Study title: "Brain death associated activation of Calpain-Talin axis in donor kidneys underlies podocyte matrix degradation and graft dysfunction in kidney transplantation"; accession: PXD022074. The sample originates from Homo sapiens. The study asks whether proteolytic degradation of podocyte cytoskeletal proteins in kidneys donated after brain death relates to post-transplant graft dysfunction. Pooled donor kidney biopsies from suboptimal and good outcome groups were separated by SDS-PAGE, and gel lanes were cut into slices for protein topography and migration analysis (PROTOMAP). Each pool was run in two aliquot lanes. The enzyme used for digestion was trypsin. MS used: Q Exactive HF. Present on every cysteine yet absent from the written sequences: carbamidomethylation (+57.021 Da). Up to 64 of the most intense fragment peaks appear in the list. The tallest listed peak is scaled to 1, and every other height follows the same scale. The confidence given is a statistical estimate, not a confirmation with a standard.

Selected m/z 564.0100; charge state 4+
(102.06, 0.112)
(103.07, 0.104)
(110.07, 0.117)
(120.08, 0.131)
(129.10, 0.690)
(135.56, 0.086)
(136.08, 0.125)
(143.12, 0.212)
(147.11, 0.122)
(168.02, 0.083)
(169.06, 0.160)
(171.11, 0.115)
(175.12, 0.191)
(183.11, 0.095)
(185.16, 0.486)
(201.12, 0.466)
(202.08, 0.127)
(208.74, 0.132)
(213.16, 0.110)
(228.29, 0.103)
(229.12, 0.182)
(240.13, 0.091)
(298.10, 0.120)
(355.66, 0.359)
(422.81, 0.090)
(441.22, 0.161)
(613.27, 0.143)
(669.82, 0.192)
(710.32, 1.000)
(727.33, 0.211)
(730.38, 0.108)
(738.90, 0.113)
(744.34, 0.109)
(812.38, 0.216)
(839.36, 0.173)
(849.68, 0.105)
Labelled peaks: 175.12 [y1], 441.22 [y3], 613.27 [y5], 710.32 [y6], 355.66 [y6++], 839.36 [y7], 669.82 [y11++], 727.33 [y12++], 812.38 [y14++], 169.06 [b2-H2O], 298.10 [b3-H2O], 102.06 [a1], 143.12 [internal LG-CO], 171.11 [internal LG], 201.12 [internal LD-CO], 202.08 [internal SN], 229.12 [internal LD], 110.07 [immonium H]
Peptide call: EGESNLGLDLEEKEPGDHER
Probability: 0.90
Modified residues: none; Molecular formula: C92H145N27O39; Calculated mass: 2252.0193 Da; Protein: Small integral membrane protein 24 (SMIM24, O75264); Location: 105-124; Taxon: Homo sapiens; Precursor neutral mass: 2252.011 Da; Order not fixed by the main ion series: E1-L6, G7-L8, L10-K13, G16-D17, H18-E19